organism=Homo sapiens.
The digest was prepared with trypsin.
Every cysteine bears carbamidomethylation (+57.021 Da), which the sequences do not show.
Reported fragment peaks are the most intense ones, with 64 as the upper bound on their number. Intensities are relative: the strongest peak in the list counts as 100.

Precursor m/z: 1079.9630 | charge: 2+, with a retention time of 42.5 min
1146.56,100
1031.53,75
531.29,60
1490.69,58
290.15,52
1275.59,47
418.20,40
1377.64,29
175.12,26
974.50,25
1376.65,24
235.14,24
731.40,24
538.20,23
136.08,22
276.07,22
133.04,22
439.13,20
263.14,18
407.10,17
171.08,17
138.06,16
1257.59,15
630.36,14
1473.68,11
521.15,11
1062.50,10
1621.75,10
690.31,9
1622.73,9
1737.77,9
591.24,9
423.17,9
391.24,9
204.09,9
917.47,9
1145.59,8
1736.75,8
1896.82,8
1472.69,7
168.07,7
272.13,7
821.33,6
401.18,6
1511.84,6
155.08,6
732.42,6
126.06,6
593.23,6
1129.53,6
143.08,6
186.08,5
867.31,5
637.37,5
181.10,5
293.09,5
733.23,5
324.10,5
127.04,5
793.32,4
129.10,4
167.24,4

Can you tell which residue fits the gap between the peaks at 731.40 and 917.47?
The residue mass of tryptophan (W) is 186.08, which matches the gap of 186.07.

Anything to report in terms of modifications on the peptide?
Yes, report deamidation on N9 and deamidation on N17.

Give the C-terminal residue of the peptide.
Arginine, R.

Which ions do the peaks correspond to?
175.12 (y(1)); 290.15 (y(2)); 418.20 (y(3)); 531.29 (y(4)); 630.36 (y(5)); 731.40 (y(6)); 917.47 (y(7)); 974.50 (y(8)); 1031.53 (y(9)); 1146.56 (y(10)); 1275.59 (y(11)); 1376.65 (y(12)); 1490.69 (y(13)); 1736.75 (y(15)); 263.14 (b(2)); 423.17 (b(3)); 538.20 (b(4)); 401.18 (y(3)-NH3); 1129.53 (y(10)-NH3); 1257.59 (y(11)-H2O); 1472.69 (y(13)-H2O); 1473.68 (y(13)-NH3); 867.31 (b(7)-NH3); 235.14 (a(2)); 276.07 (internal CD); 324.10 (internal YC); 407.10 (internal CDM); 439.13 (internal YCD); 521.15 (internal CDMN); 133.04 (immonium C(cam)); 136.08 (immonium Y); 1737.77 (y(15) isotope)

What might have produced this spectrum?
VYCDMNTEN[Deamidated]GGWTVIQN[Deamidated]R
Reliability: fairly high

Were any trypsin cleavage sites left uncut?
It has none.